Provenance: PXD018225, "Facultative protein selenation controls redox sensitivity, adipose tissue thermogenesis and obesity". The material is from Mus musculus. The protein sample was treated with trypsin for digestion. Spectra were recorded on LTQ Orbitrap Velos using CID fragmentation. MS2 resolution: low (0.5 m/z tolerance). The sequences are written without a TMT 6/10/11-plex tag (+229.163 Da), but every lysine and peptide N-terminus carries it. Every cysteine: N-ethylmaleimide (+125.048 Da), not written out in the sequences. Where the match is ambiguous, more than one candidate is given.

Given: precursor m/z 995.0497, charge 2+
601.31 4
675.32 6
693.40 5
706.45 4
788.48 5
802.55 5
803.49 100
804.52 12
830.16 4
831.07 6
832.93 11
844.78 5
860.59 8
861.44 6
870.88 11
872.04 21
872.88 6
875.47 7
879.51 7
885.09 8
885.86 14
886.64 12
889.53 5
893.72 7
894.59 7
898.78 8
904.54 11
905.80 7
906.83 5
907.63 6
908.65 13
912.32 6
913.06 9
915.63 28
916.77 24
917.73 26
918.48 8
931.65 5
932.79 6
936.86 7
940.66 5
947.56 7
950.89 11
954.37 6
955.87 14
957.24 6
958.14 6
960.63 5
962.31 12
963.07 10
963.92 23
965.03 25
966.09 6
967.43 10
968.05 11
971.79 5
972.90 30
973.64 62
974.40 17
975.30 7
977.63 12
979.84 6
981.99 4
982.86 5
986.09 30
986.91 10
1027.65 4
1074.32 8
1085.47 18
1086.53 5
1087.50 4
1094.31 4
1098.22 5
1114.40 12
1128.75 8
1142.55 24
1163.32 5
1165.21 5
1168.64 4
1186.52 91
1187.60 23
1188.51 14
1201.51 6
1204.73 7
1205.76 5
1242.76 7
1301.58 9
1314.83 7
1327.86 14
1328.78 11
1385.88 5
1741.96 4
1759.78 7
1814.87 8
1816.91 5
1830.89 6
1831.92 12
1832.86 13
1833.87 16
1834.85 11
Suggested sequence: TKDTPLSLACSGGR, probability 0.99
Theoretical neutral mass: 1988.0767 Da | Precursor mass error: +4.1 ppm | Matched intensity: 34% | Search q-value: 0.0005
Peaks accounted for: 803.49 is b3 | 1186.52 is y11 | 973.64 is a5 | 986.09 is p-H2O++ | 1187.60 is y11 13C | 1085.47 is y10 | 804.52 is b3 13C | 1114.40 is b6 | 904.54 is b4 | 1301.58 is y12 | 1814.87 is b13 | 875.47 is y8 | 1314.83 is b8 | 675.32 is y6 | 1385.88 is b9 | 1168.64 is y11-H2O